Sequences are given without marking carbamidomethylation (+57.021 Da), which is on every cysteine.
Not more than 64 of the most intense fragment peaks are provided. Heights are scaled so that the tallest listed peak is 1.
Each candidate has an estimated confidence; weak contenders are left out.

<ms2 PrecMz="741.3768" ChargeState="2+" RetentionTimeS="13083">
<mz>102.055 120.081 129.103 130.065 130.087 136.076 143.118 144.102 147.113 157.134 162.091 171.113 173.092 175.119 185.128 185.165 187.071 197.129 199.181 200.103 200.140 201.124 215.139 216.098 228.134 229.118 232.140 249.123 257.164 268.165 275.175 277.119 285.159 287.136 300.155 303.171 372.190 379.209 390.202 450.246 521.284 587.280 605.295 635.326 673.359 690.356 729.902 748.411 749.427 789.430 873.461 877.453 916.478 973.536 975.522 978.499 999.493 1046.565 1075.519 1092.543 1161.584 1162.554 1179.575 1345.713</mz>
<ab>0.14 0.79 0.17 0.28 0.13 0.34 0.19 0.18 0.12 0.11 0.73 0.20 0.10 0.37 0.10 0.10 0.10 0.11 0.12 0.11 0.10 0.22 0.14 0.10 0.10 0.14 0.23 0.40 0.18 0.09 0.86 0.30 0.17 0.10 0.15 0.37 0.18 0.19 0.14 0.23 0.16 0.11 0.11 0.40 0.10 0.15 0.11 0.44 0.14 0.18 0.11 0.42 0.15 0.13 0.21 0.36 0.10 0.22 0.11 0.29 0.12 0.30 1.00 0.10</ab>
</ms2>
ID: (ac)-FLSNTELNAAFGR [leaning]
Precursor neutral mass: 1480.739 Da
Fragment matches:
175.119  y1
232.140  y2
379.209  y3
450.246  y4
521.284  y5
635.326  y6
748.411  y7
877.453  y8
978.499  y9
1092.543  y10
1179.575  y11
303.171  b2
390.202  b3
605.295  b5
1075.519  y10-NH3
1162.554  y11-NH3
285.159  b2-H2O
372.190  b3-H2O
587.280  b5-H2O
162.091  a1
275.175  a2
200.140  int. LN-CO
201.124  int. LS
216.098  int. NT
228.134  int. LN
102.055  immonium E
120.081  immonium F

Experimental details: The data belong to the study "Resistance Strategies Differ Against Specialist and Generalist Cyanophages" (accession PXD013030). Experimental condition: organism: Synechococcus; treatment: cyanophage infection. Peptides were produced with trypsin as the protease. Data were collected with HCD fragmentation on Q Exactive.